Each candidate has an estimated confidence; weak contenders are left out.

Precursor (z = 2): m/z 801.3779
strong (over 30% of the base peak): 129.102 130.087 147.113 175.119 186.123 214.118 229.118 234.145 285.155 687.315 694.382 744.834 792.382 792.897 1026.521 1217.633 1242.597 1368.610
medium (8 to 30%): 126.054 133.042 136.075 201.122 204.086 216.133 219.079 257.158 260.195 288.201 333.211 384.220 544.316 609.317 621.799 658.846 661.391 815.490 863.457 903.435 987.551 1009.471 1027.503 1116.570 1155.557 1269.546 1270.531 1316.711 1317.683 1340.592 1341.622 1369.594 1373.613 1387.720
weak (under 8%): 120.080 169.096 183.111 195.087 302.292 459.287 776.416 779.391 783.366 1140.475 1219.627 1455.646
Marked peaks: y1+ +K 147.11, y2+ +S 234.15, y3+ +V 333.21, y6+ +RTA 661.39, y7+ +D 776.42, y8+ +S 863.46, y9+ +Y 1026.52, y10+ +E 1155.56, y11+ +S 1242.60, y11++ 621.80, y12+ +M 1373.61, y12++ 687.32, y13++ +D 744.83, b2+ +LD 229.12, b11+ 1269.55, b12+ +V 1368.61, b13+ +S 1455.65, y1-H2O+ 129.10, y1-NH3+ 130.09, y2-H2O+ 216.13, a2+ 201.12, precursor-H2O++ 792.38, int. MS 219.08, imm Y 136.08
Matches:
1. LDMSEYSDRTAVSK [near certain, 99%]
Mods: none | Molecular formula: C66H108N18O26S | Calculated monoisotopic mass: 1600.7403 Da | Precursor mass error: +0.6 ppm | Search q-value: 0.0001 | Order not shown by the fragments: R9-A11

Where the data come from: The digest was prepared with trypsin.